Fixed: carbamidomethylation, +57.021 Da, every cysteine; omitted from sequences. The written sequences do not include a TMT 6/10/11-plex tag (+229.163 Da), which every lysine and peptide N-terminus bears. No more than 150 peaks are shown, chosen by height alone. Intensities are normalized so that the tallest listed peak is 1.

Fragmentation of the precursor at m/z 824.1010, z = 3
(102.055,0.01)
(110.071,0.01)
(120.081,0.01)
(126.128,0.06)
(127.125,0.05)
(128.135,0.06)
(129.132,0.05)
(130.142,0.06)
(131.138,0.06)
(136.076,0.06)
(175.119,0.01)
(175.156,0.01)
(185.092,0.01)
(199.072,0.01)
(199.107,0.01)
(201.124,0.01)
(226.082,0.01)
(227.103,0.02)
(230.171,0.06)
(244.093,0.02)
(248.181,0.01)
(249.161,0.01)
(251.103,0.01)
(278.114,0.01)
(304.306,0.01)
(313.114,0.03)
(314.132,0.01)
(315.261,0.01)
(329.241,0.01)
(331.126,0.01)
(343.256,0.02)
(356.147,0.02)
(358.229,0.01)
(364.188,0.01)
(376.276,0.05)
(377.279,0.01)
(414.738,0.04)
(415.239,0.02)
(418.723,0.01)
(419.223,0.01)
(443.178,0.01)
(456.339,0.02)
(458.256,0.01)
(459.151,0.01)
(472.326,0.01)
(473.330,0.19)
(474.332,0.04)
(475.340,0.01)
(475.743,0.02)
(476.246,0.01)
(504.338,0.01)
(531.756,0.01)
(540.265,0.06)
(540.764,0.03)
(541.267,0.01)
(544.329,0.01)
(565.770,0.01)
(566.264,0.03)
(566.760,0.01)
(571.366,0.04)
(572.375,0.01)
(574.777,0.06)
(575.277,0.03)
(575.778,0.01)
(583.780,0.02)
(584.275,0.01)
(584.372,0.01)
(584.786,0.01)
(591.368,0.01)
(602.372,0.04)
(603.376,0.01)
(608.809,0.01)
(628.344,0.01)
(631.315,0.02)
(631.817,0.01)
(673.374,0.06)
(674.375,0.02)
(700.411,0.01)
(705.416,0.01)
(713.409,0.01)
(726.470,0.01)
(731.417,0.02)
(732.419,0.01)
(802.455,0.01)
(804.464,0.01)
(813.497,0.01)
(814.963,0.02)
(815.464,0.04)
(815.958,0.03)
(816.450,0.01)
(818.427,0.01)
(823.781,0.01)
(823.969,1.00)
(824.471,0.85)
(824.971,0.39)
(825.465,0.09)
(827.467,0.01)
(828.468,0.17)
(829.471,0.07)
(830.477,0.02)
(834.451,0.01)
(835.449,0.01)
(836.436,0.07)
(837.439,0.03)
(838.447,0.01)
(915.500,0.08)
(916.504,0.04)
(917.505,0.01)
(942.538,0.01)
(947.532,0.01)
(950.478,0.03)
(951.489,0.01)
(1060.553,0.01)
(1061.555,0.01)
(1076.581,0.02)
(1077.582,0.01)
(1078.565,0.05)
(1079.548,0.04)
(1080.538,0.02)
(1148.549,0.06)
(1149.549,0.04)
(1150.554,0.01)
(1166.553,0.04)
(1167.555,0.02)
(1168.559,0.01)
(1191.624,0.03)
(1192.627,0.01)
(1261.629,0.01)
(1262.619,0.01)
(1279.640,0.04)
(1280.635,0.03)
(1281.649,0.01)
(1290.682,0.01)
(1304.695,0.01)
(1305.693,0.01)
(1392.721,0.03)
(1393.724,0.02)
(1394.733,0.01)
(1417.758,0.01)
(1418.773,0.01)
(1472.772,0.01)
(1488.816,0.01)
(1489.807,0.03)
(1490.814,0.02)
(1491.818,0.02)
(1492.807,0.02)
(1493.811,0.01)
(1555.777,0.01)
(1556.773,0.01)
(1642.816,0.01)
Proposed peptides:
1. VTNEYNESLLYSPEEPK	99%
Chemical formula: C105[13C]8H174N22[15N]2O37
Monoisotopic mass: 2469.2681 Da
Matched intensity: 38%
Protein match: NAD kinase 2, mitochondrial (Nadk2, Q1HCL7)
Observed mass: 2469.281 Da
Residues the ladder does not order: T2-N3, E7-S8
Peaks accounted for: 473.330 y2, 828.468 y5, 915.500 y6, 829.471 y5 13C, 836.436 b5, 136.076 imm Y, 230.171 tag ion, 1148.549 b8-H2O, 130.142 tag reporter, 126.128 tag reporter, 673.374 b4, 128.135 tag reporter, 131.138 tag reporter, 1078.565 y7, 127.125 tag reporter, 376.276 y1, 129.132 tag reporter, 414.738 y5++, 1166.553 b8, 474.332 y2 13C, 1279.640 b9, 602.372 y3, 916.504 y6 13C, 1149.549 b8-H2O 13C, 950.478 b6, 313.114 NES-H2O internal, 1280.635 b9 13C, 1392.721 b10, 837.439 b5 13C, 1167.555 b8 13C, 227.103 PE internal, 674.375 b4 13C, 356.147 PEE internal, 731.417 y4, 244.093 NE internal, 1393.724 b10 13C, 415.239 y5++ 13C, 830.477 y5 13C2, 951.489 b6 13C, 102.055 imm E, 1150.554 b8-H2O 13C2, 1262.619 b9-NH3, 1261.629 b9-H2O, 544.329 b3, 278.114 YN internal, 199.107 PE-CO internal, 1168.559 b8 13C2, 603.376 y3 13C, 251.103 YS internal, 1060.553 y7-H2O, 917.505 y6 13C2, 458.256 y6++, 818.427 precursor-NH3+++, 732.419 y4 13C, 1394.733 b10 13C2, 475.340 y2 13C2, 314.132 SPE internal, 1281.649 b9 13C2, 443.178 SPEE internal, 329.241 b1, 364.188 LYS internal, 1642.816 b12, 201.124 SL internal, 185.092 SP internal, 1556.773 b11 13C, 377.279 y1 13C, 226.082 NE-H2O internal, 838.447 b5 13C2, 713.409 y4-H2O, 1061.555 y7-H2O 13C, 1555.777 b11, 331.126 NES internal
Likely also present: LIDELENSQK (2+, m/z 823.97): 456.339 b2, 504.338 y2, 571.366 b3, 591.368 y3, 700.411 b4, 705.416 y4, 813.497 b5, 834.451 y5, 942.538 b6, 947.532 y6, 1076.581 y7, 1304.695 y9

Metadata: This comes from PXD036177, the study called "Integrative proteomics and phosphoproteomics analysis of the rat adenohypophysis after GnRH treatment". The biological material was derived from Rattus norvegicus. Conditions of this sample: material: adenohypophysis; multiplexed conditions: negative control and GnRH (gonadorelin) treated. Proteolysis: trypsin. Instrument used: Q Exactive HF. Fragmentation used: HCD.